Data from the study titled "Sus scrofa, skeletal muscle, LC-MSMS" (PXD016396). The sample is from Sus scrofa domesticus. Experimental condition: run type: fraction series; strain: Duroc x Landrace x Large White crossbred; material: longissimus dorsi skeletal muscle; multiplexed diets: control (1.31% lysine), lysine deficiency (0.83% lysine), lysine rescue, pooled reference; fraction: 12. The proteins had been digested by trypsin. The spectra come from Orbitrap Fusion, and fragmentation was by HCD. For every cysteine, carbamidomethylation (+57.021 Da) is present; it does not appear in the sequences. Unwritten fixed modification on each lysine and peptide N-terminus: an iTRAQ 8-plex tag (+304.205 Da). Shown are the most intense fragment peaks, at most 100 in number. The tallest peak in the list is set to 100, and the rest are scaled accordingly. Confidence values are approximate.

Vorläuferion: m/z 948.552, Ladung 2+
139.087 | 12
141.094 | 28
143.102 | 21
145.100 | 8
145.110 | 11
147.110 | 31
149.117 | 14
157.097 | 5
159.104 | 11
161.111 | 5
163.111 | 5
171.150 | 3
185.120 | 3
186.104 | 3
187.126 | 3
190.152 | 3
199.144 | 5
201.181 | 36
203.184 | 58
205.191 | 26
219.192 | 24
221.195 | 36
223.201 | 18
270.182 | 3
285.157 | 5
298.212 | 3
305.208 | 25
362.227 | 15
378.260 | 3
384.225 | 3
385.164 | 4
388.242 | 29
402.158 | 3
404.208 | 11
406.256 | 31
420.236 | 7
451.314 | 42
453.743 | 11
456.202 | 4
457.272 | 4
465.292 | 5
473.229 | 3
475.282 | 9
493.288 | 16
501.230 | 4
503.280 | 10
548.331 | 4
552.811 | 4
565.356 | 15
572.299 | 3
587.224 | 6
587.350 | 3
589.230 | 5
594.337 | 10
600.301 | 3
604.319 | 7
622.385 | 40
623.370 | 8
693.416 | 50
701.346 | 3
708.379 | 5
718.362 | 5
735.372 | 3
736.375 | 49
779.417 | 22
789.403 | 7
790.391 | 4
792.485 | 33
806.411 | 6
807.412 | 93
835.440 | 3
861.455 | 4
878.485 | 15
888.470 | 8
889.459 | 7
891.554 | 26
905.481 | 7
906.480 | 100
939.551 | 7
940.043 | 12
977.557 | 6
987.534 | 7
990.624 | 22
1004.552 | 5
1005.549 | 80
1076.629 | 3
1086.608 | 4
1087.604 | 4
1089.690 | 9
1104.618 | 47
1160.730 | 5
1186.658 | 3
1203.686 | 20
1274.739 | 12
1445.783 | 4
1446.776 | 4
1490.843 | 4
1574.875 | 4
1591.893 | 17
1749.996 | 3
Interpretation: TSENAVVVVAGNK
Match probability: 99%
PTMs: only the fixed ones | Elemental formula: C68[13C]14H142N22[15N]2O26 | Intensity explained: 60% | Backbone bonds with an ion: 11 of 12 | Stretches of unproven order: E3-N4
Matched peaks: 171.15 (internal-VV-CO), 199.14 (internal-VV), 270.18 (internal-AVV), 285.16 (internal-NAV), 298.21 (internal-VVV), 378.26 (a1), 384.23 (internal-NAVV), 402.16 (internal-SENA), 406.26 (b1), 451.31 (y1), 465.29 (a2), 475.28 (b2-H2O), 493.29 (b2), 548.33 (y2-NH3), 565.36 (y2), 594.34 (a3), 604.32 (b3-H2O), 622.39 (y3), 693.42 (y4), 708.38 (a4), 718.36 (b4-H2O), 736.38 (b4), 779.42 (a5), 789.40 (b5-H2O), 790.39 (b5-NH3), 792.49 (y5), 807.41 (b5), 878.49 (a6), 888.47 (b6-H2O), 889.46 (b6-NH3), 891.55 (y6), 906.48 (b6), 939.55 (precursor-H2O++), 940.04 (precursor-NH3++), 977.56 (a7), 987.53 (b7-H2O), 990.62 (y7), 1005.55 (b7), 1086.61 (b8-H2O), 1087.60 (b8-H2O isotope), 1089.69 (y8), 1104.62 (b8), 1160.73 (y9), 1186.66 (b9-NH3), 1203.69 (b9), 1445.78 (b12), 1446.78 (b12 isotope), 1490.84 (y12)